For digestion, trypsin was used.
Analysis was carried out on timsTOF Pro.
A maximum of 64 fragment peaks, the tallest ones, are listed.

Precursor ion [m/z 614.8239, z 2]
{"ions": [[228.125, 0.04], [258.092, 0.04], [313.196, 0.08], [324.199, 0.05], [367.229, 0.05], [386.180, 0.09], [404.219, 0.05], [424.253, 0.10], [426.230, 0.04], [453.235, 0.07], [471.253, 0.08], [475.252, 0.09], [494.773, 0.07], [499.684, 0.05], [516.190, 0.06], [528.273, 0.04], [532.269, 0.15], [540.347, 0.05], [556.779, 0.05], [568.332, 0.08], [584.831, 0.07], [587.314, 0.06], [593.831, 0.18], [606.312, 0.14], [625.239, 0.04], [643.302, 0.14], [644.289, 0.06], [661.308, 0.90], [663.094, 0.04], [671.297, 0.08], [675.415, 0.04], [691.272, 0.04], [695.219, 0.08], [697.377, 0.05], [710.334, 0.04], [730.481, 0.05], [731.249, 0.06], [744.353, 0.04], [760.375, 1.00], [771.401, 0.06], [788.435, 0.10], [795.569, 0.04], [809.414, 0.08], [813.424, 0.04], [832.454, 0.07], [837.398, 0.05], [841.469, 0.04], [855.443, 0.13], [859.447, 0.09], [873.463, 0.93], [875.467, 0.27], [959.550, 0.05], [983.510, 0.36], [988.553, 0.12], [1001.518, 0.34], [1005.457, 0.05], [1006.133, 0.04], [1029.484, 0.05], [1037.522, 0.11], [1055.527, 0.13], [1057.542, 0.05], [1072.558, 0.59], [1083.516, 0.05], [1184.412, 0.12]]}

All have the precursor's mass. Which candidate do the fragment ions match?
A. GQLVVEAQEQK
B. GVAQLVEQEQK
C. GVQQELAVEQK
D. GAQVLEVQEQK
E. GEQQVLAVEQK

B = GVAQLVEQEQK. A count of matched b and y ions gives 3 for A, 8 for B, 2 for C, 5 for D and 1 for E.

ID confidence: very strong
Fragment matches:
y3 404.219
y4 532.269
y5 661.308
y6 760.375
y7 873.463
y8 1001.518
y9 1072.558
b6 568.332
b7 697.377
y5-H2O 643.302
y5-NH3 644.289
y7-H2O 855.443
y8-H2O 983.510
y9-NH3 1055.527
y9-NH3++ 528.273
a6 540.347
precursor-NH3++ 606.312